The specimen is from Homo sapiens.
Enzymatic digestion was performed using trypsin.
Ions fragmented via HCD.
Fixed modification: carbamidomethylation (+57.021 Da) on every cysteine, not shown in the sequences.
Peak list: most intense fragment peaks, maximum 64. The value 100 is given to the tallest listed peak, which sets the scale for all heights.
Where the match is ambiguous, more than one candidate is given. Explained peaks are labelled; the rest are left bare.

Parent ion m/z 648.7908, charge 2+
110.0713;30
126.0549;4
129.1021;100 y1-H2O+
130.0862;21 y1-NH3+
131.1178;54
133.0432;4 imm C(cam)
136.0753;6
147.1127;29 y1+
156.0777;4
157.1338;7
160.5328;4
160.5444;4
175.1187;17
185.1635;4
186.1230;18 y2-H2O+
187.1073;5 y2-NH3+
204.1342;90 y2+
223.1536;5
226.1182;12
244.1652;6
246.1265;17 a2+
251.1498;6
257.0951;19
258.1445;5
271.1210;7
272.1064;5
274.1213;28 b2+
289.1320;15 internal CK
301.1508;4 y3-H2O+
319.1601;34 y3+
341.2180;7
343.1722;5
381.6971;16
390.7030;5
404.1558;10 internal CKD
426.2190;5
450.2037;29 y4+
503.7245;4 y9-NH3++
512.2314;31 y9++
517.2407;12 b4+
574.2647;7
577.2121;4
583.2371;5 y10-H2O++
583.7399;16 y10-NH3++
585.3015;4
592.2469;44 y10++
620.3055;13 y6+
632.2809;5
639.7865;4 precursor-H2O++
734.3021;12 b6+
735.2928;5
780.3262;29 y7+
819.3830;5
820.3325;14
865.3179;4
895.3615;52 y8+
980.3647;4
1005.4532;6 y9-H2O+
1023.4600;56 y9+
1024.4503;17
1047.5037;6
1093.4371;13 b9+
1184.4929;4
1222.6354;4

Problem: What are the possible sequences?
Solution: LCKDCGIMDGK, high

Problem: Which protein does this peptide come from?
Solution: Tubulin polymerization-promoting protein family member 2 (TPPP2, P59282), residues 33 to 43.